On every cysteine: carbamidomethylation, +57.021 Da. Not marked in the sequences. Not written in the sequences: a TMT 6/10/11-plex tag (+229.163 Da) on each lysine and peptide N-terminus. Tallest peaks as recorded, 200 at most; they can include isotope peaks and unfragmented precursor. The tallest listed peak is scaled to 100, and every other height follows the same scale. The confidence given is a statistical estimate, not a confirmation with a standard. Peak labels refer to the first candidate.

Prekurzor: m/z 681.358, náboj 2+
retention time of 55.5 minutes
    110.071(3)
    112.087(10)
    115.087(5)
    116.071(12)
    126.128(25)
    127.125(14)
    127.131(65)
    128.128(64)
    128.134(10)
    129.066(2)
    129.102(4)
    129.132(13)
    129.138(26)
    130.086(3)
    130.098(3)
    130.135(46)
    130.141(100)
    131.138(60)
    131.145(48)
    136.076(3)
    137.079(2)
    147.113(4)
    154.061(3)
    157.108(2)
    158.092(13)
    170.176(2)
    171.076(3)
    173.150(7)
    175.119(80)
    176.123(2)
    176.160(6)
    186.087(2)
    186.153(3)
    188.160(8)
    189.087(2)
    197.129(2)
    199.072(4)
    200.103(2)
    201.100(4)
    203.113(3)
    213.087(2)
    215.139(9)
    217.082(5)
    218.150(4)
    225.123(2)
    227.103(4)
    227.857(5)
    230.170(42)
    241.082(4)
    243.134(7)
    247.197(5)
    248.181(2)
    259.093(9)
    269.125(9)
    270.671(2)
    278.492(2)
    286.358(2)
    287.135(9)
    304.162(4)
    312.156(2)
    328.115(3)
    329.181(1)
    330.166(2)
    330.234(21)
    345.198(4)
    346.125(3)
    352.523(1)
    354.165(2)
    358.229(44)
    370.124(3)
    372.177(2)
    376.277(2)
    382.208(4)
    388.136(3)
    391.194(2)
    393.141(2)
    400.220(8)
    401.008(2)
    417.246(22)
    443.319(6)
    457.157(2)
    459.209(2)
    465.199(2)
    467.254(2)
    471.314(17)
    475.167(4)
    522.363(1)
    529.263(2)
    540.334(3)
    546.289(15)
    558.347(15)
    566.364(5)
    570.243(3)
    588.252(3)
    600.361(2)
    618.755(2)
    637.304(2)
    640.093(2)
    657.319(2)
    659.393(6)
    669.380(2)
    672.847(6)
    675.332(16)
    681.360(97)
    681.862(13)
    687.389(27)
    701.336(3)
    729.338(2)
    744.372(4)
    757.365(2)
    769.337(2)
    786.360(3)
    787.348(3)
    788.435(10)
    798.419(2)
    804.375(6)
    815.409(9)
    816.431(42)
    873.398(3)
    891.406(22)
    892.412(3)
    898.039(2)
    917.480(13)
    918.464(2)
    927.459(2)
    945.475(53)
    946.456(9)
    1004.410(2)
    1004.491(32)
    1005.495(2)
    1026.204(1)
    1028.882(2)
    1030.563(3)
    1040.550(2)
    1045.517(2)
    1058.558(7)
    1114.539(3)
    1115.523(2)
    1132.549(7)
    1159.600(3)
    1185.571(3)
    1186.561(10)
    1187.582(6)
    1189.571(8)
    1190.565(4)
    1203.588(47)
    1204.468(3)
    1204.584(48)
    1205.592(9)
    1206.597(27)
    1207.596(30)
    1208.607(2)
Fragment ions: y1 (175.119), y2 (304.162), y3 (417.246), y4 (546.289), y5 (675.332), y6 (804.375), y7 (891.406), y8 (1004.491), b1 (358.229), b2 (471.314), b3 (558.347), b4 (687.389), b5 (816.431), b6 (945.475), b7 (1058.558), y1-H2O (157.108), y1-NH3 (158.092), y2-NH3 (287.135), y3-NH3 (400.220), y4-NH3 (529.263), y5-H2O (657.319), y6-H2O (786.360), y6-NH3 (787.348), y7-H2O (873.398), b3-H2O (540.334), b4-H2O (669.380), b5-H2O (798.419), b6-H2O (927.459), b7-H2O (1040.550), a1 (330.234), a2 (443.319), a4 (659.393), a5 (788.435), a6 (917.480), a7 (1030.563), parent-NH3(2+) (672.847), parent(2+) (681.360), internal SE-CO (189.087), internal SE-H2O (199.072), internal EL-CO (215.139), internal SE (217.082), internal EL-H2O (225.123), internal EE-H2O (241.082), internal EL (243.134), internal EE (259.093), internal LSE-H2O (312.156), internal SEE-H2O (328.115), internal LSE (330.166), internal SEE (346.125), internal EEL-H2O (354.165), internal EEE-H2O (370.124), internal EEL (372.177), internal EEE (388.136), internal LSEE (459.209), internal SEEE (475.167), imm(R-NH3) (112.087), cleaved tag (230.170), reporter ion (126.128), reporter ion (127.125), reporter ion (127.131), reporter ion (128.128), reporter ion (128.134), reporter ion (129.132), reporter ion (129.138), reporter ion (130.135), reporter ion (130.141), reporter ion (131.138), reporter ion (131.145), y1 iso1 (176.123), parent(2+) iso1 (681.862), y7 iso1 (892.412), y8 iso1 (1005.495)
First choice: QLSEEELER
Conf.: 0.99
Elemental formula: C54[13C]4H97N14[15N]O22
Monoisotopic mass: 1360.7037 Da
Intensity explained: 75%
Bonds covered: 8 of 8
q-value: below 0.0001
Order taken from the database: none

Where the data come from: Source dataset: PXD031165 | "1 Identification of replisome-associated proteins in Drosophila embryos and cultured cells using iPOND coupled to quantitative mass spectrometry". The sample comes from Drosophila melanogaster. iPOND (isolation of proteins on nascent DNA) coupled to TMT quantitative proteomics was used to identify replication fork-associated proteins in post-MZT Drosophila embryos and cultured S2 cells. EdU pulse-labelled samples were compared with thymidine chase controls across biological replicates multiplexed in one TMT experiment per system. The proteins had been digested by trypsin. The data were collected using HCD fragmentation.